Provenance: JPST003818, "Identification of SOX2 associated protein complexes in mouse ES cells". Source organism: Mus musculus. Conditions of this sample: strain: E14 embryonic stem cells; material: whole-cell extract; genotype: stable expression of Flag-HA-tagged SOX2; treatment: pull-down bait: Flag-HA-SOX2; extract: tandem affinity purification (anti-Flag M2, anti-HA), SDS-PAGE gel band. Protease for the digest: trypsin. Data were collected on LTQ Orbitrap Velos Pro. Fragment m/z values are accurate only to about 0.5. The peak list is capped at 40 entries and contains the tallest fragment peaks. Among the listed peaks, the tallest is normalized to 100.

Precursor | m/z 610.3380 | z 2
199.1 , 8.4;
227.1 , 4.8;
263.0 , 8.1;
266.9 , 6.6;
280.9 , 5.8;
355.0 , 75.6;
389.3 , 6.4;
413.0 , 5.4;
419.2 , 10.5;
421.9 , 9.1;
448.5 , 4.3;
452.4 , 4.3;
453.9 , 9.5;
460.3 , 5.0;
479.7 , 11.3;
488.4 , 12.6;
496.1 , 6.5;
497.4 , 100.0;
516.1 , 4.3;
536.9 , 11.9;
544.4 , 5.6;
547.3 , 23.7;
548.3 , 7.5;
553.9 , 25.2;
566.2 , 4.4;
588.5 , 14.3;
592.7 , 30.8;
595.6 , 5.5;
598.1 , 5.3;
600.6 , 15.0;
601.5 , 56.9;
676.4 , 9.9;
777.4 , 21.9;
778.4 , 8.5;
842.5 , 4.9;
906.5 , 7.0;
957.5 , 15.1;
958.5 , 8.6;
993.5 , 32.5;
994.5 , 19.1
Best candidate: LLSETEKRPF - 99%
Modified residues: none | Monoisotopic mass: 1218.6608 Da | Backbone bonds with an ion: 8 of 9 | Protein: Transcription factor SOX-2 (Sox2, P48432) | Observed mass: 1218.661 Da
Matched peaks: [(199.1, "a2"), (227.1, "b2"), (263.0, "y2"), (389.3, "y6^2+"), (419.2, "y3"), (453.9, "y7^2+"), (488.4, "y8-H2O^2+"), (497.4, "y8^2+"), (544.4, "b5"), (547.3, "y4"), (548.3, "y4 isotope"), (553.9, "y9^2+"), (601.5, "precursor-H2O^2+"), (676.4, "y5"), (777.4, "y6"), (778.4, "y6 isotope"), (906.5, "y7"), (957.5, "b8"), (958.5, "b8 isotope"), (993.5, "y8"), (994.5, "y8 isotope")]